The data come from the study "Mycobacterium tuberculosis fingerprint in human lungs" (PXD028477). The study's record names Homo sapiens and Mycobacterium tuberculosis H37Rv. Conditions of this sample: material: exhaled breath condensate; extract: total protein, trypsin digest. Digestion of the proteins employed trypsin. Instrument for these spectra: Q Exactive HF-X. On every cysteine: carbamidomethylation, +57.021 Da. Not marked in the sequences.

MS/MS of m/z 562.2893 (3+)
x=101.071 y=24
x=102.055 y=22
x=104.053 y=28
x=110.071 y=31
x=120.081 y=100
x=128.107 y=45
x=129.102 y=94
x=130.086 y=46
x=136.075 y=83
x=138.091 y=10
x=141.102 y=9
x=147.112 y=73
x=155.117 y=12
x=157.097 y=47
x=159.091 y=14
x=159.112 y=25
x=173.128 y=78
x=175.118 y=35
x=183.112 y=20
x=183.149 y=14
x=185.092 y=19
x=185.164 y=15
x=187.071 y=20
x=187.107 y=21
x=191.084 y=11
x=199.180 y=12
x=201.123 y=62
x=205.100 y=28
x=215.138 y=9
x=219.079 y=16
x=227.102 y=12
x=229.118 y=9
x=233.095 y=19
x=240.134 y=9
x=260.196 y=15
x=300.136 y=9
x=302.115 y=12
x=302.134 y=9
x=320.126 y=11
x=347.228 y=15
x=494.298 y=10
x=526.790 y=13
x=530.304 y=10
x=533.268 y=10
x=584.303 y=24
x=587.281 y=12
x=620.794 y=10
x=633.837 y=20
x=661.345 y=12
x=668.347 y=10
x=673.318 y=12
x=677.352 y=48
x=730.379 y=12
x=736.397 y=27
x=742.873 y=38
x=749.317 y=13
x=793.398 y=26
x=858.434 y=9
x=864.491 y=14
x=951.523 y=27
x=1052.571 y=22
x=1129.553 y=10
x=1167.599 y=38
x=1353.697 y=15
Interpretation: VTMSVDTSKNQFSLK - confident
Modified residues: none
Monoisotopic mass: 1683.8502 Da
Precursor mass error: -2.4 ppm
Cleavages seen: 13 of 14
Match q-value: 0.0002
From protein: Immunoglobulin heavy variable 4-28 (IGHV4-28, A0A0C4DH34)
Taxon: Homo sapiens
Stretches of unproven order: N10-Q11
What each peak is:
x=101.071 y=24 "Q immonium"
x=102.055 y=22 "?"
x=104.053 y=28 "M immonium"
x=110.071 y=31 "?"
x=120.081 y=100 "F immonium"
x=128.107 y=45 "?"
x=129.102 y=94 "y1-H2O"
x=130.086 y=46 "y1-NH3"
x=136.075 y=83 "?"
x=138.091 y=10 "?"
x=141.102 y=9 "?"
x=147.112 y=73 "y1"
x=155.117 y=12 "?"
x=157.097 y=47 "?"
x=159.091 y=14 "?"
x=159.112 y=25 "internal SV-CO"
x=173.128 y=78 "a2"
x=175.118 y=35 "?"
x=183.112 y=20 "b2-H2O"
x=183.149 y=14 "?"
x=185.092 y=19 "?"
x=185.164 y=15 "?"
x=187.071 y=20 "?"
x=187.107 y=21 "internal SV"
x=191.084 y=11 "internal MS-CO"
x=199.180 y=12 "?"
x=201.123 y=62 "b2"
x=205.100 y=28 "internal TM-CO"
x=215.138 y=9 "?"
x=219.079 y=16 "internal MS"
x=227.102 y=12 "?"
x=229.118 y=9 "?"
x=233.095 y=19 "internal TM"
x=240.134 y=9 "?"
x=260.196 y=15 "y2"
x=300.136 y=9 "?"
x=302.115 y=12 "internal TMS-H2O"
x=302.134 y=9 "internal SVD"
x=320.126 y=11 "internal TMS"
x=347.228 y=15 "y3"
x=494.298 y=10 "y4"
x=526.790 y=13 "y9^2"
x=530.304 y=10 "?"
x=533.268 y=10 "?"
x=584.303 y=24 "y10^2"
x=587.281 y=12 "b11-H2O^2"
x=620.794 y=10 "?"
x=633.837 y=20 "y11^2"
x=661.345 y=12 "?"
x=668.347 y=10 "y12-H2O^2"
x=673.318 y=12 "?"
x=677.352 y=48 "y12^2"
x=730.379 y=12 "?"
x=736.397 y=27 "y6"
x=742.873 y=38 "y13^2"
x=749.317 y=13 "?"
x=793.398 y=26 "y14^2"
x=858.434 y=9 "?"
x=864.491 y=14 "y7"
x=951.523 y=27 "y8"
x=1052.571 y=22 "y9"
x=1129.553 y=10 "?"
x=1167.599 y=38 "y10"
x=1353.697 y=15 "y12"